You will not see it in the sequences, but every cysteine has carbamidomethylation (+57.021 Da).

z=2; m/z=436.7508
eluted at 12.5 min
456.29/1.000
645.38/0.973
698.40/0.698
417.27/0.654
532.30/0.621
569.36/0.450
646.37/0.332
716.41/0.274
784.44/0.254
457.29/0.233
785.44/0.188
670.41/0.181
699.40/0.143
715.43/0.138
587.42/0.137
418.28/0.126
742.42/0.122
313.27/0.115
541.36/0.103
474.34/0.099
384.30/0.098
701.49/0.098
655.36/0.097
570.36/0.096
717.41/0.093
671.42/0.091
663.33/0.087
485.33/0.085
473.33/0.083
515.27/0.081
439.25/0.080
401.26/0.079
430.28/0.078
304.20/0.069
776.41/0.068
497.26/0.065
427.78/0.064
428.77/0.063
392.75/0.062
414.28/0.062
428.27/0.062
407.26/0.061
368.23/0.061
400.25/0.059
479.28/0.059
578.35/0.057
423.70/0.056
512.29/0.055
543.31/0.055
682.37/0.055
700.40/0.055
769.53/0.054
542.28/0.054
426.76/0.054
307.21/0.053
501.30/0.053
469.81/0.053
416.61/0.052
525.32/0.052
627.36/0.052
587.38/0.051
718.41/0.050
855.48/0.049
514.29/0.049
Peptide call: ARLDLER
Match probability: 45%
Not ruled out: ARIDLER - 45%; RALDIER - 5%
Precursor neutral mass: 871.487 Da
Assigned peaks, assuming the first:
y2: 304.20
a3: 313.27
y3-NH3: 400.25
y6++: 401.26
y3: 417.27
y3 isotope: 418.28
b4-NH3: 439.25
b4: 456.29
b4 isotope: 457.29
y4-H2O: 514.29
y4-NH3: 515.27
y4: 532.30
a5: 541.36
b5: 569.36
b5 isotope: 570.36
y5-H2O: 627.36
y5: 645.38
y5 isotope: 646.37
a6: 670.41
b6: 698.40
b6 isotope: 699.40
y6-NH3: 784.44

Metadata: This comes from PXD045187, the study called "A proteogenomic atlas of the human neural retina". The sample analysed here came from Homo sapiens. The digesting enzyme was chymotrypsin. The spectra were recorded on timsTOF Pro 2. Fragment tolerance: 0.5 m/z.